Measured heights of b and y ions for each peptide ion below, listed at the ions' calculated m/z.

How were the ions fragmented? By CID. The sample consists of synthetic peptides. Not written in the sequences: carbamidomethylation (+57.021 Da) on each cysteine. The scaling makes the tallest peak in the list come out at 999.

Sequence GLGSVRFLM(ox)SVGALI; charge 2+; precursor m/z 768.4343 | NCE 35
<peaks>
(228.134, 1) (b3),
(245.186, 38) (y2),
(315.166, 5) (b4),
(316.223, 7) (y3),
(373.245, 48) (y4),
(414.235, 4) (b5),
(472.313, 19) (y5),
(489.266, 5) (b9²⁺),
(532.781, 14) (b10²⁺),
(559.345, 43) (y6),
(561.821, 17) (y10²⁺),
(570.336, 39) (b6),
(582.316, 54) (b11²⁺),
(610.826, 130) (b12²⁺),
(611.355, 55) (y11²⁺),
(646.345, 999) (b13²⁺),
(654.871, 7) (y12²⁺),
(683.382, 12) (y13²⁺),
(702.887, 768) (b14²⁺),
(706.380, 42) (y7),
(717.404, 14) (b7),
(739.924, 22) (y14²⁺),
(819.464, 8) (y8),
(830.488, 58) (b8),
(966.533, 15) (y9),
(977.524, 101) (b9),
(1064.556, 37) (b10),
(1122.634, 15) (y10),
(1163.624, 307) (b11),
(1220.646, 45) (b12),
(1221.702, 19) (y11),
(1291.683, 134) (b13),
(1308.734, 1) (y12),
(1365.756, 1) (y13),
(1404.767, 3) (b14)
</peaks>

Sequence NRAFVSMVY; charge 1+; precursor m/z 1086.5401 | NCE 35
<peaks>
(342.188, 29) (b3),
(412.190, 19) (y3),
(489.257, 63) (b4),
(499.222, 14) (y4),
(588.325, 94) (b5),
(598.291, 78) (y5),
(675.357, 210) (b6),
(745.359, 16) (y6),
(806.398, 456) (b7),
(816.396, 12) (y7),
(905.466, 999) (b8),
(972.497, 74) (y8)
</peaks>

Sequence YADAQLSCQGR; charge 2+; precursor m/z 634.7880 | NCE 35
<peaks>
(235.108, 75) (b2),
(304.134, 3) (y5²⁺),
(350.135, 214) (b3),
(360.677, 108) (y6²⁺),
(421.172, 129) (b4),
(460.224, 21) (y8²⁺),
(517.738, 42) (y9²⁺),
(520.230, 305) (y4),
(549.230, 239) (b5),
(553.256, 19) (y10²⁺),
(607.262, 999) (y5),
(662.314, 340) (b6),
(720.346, 750) (y6),
(749.346, 89) (b7),
(848.404, 402) (y7),
(909.377, 43) (b8),
(919.441, 170) (y8),
(1034.468, 255) (y9),
(1037.436, 61) (b9),
(1094.457, 29) (b10),
(1105.505, 16) (y10)
</peaks>

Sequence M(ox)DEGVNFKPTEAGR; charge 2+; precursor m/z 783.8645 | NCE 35
<peaks>
(232.140, 7) (y2),
(263.070, 26) (b2),
(303.178, 82) (y3),
(392.112, 40) (b3),
(432.220, 23) (y4),
(449.134, 33) (b4),
(453.246, 1) (y8²⁺),
(469.208, 2) (b8²⁺),
(510.267, 33) (y9²⁺),
(533.268, 27) (y5),
(548.202, 39) (b5),
(559.801, 22) (y10²⁺),
(568.258, 6) (b10²⁺),
(588.312, 210) (y11²⁺),
(630.321, 999) (y6),
(652.833, 721) (y12²⁺),
(662.245, 47) (b6),
(668.298, 4) (b12²⁺),
(710.347, 42) (y13²⁺),
(758.416, 277) (y7),
(809.313, 93) (b7),
(905.484, 175) (y8),
(937.408, 65) (b8),
(1019.527, 313) (y9),
(1034.461, 5) (b9),
(1118.595, 29) (y10),
(1135.509, 6) (b10),
(1175.617, 72) (y11),
(1264.551, 44) (b11),
(1304.659, 8) (y12),
(1335.589, 13) (b12),
(1392.610, 9) (b13),
(1419.686, 6) (y13)
</peaks>

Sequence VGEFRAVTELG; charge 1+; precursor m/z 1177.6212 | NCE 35
<peaks>
(433.208, 6) (b4),
(518.282, 1) (y5),
(589.309, 62) (b5),
(589.319, 62) (y6),
(660.346, 26) (b6),
(745.420, 13) (y7),
(759.415, 31) (b7),
(860.462, 19) (b8),
(892.489, 999) (y8),
(989.505, 397) (b9),
(1021.531, 25) (y9),
(1078.553, 10) (y10),
(1102.589, 132) (b10)
</peaks>

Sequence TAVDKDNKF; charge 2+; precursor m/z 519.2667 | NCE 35
<peaks>
(166.086, 159) (y1),
(173.092, 14) (b2),
(258.145, 20) (b5²⁺),
(262.129, 1) (y4²⁺),
(272.160, 8) (b3),
(294.181, 165) (y2),
(315.658, 1) (b6²⁺),
(326.177, 11) (y5²⁺),
(372.680, 45) (b7²⁺),
(387.187, 33) (b4),
(408.224, 23) (y3),
(433.224, 33) (y7²⁺),
(436.727, 642) (b8²⁺),
(468.743, 42) (y8²⁺),
(515.282, 2) (b5),
(523.251, 2) (y4),
(630.309, 91) (b6),
(651.346, 16) (y5),
(744.352, 999) (b7),
(766.373, 19) (y6),
(872.447, 346) (b8)
</peaks>

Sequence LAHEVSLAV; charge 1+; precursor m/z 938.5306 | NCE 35
<peaks>
(302.207, 1) (y3),
(322.187, 7) (b3),
(389.239, 1) (y4),
(451.230, 63) (b4),
(488.308, 3) (y5),
(550.298, 172) (b5),
(617.350, 5) (y6),
(637.330, 138) (b6),
(750.414, 461) (b7),
(754.409, 85) (y7),
(821.452, 999) (b8),
(825.446, 6) (y8)
</peaks>

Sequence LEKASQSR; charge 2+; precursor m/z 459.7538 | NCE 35
<peaks>
(175.119, 399) (y1),
(239.124, 28) (y4²⁺),
(243.134, 179) (b2),
(262.151, 65) (y2),
(338.690, 832) (y6²⁺),
(371.229, 101) (b3),
(390.210, 70) (y3),
(403.212, 249) (y7²⁺),
(442.266, 999) (b4),
(477.242, 297) (y4),
(529.298, 44) (b5),
(548.279, 704) (y5),
(657.357, 5) (b6),
(676.374, 416) (y6),
(744.389, 346) (b7),
(805.416, 41) (y7)
</peaks>